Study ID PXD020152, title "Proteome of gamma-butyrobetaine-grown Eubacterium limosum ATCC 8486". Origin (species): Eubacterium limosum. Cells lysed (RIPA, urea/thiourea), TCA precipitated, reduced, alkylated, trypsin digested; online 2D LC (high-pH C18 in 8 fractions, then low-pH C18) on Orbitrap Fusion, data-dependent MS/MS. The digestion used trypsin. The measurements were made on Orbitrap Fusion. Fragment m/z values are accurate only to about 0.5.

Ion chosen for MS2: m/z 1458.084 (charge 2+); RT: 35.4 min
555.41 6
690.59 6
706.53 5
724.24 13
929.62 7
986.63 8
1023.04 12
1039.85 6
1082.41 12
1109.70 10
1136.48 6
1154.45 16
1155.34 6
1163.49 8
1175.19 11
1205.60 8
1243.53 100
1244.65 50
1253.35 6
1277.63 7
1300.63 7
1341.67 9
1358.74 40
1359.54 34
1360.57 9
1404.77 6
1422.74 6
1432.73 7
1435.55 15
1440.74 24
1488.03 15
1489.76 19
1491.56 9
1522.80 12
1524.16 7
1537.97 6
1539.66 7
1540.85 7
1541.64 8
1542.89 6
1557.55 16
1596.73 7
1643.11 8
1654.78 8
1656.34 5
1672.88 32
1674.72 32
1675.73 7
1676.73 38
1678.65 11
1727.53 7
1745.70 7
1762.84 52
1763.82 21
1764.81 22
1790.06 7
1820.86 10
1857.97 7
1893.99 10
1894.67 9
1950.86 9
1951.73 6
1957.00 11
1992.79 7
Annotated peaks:
724.24,y6+
986.63,y8+ +FD
1243.53,y10+ +PC(cam)
1358.74,y11+ +D
1489.76,y12+ +M
1762.84,y14+ +SW
1893.99,y15+ +M
1950.86,y16+ +G
1557.55,b14+
1672.88,b15+ +D
706.53,y6-H2O+
1341.67,y11-NH3+
1745.70,y14-NH3+
1136.48,b11-NH3+
1539.66,b14-H2O+
1654.78,b15-H2O+
1244.65,y10+ M+1
1359.54,y11+ M+1
1763.82,y14+ M+1
1951.73,y16+ M+1
Call: GEQIYTESGGMSWMDPC(cam)FDMETSTR [strong]
Calculated mass: 2914.1554 Da | Backbone bonds with an ion: 8 of 24 | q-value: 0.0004 | Observed mass: 2914.153 Da | Stretches of unproven order: G1-G9, S12-W13, P16-C17, F18-D19, M20-R25